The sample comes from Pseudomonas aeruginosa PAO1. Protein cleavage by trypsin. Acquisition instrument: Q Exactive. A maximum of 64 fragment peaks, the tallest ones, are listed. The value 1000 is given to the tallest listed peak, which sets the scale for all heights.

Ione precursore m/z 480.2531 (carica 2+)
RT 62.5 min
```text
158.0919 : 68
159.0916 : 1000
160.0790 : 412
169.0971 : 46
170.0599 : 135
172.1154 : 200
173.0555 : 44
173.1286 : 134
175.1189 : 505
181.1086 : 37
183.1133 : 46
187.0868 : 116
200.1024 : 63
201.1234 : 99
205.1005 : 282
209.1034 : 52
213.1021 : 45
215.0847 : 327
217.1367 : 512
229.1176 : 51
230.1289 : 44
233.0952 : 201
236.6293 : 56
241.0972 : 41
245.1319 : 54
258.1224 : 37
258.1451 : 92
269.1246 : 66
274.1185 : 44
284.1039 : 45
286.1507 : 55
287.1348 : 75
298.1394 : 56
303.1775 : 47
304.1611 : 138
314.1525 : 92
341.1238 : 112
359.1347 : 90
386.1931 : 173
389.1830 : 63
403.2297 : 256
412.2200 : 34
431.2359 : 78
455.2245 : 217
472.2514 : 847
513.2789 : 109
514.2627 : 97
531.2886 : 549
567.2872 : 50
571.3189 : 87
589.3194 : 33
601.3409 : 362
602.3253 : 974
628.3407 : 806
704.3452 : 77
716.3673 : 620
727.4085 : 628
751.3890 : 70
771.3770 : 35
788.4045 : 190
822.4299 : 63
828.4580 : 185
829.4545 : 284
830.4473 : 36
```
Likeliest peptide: MTVGVPAER
Posterior probability: 0.99
Could also be: none close
Mods: none | Chemical formula: C40H70N12O13S | Calculated monoisotopic mass: 958.4906 Da | Error: +1.1 ppm | Matched intensity: 38% | Bond coverage: 7 of 8 | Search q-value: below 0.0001 | Protein match: Trigger factor (tig, Q9I2U2) | Organism: Pseudomonas aeruginosa | Measured neutral mass: 958.492 Da | Order taken from the database: P6-A7
Peak assignments: 158.0919 (y1-NH3), 175.1189 (y1), 205.1005 (a2), 215.0847 (b2-H2O), 233.0952 (b2), 236.6293 (y4++), 258.1451 (internal TVG), 286.1507 (y2-H2O), 287.1348 (y2-NH3), 298.1394 (internal PAE), 304.1611 (y2), 314.1525 (b3-H2O), 389.1830 (b4), 455.2245 (y4-NH3), 472.2514 (y4), 571.3189 (y5), 628.3407 (y6), 727.4085 (y7), 828.4580 (y8)
Probable second peptide in the scan: GDWAQVER, charge 2, m/z 480.73; its peaks: 173.0555 (b2), 359.1347 (b3), 403.2297 (y3), 531.2886 (y4), 602.3253 (y5), 788.4045 (y6)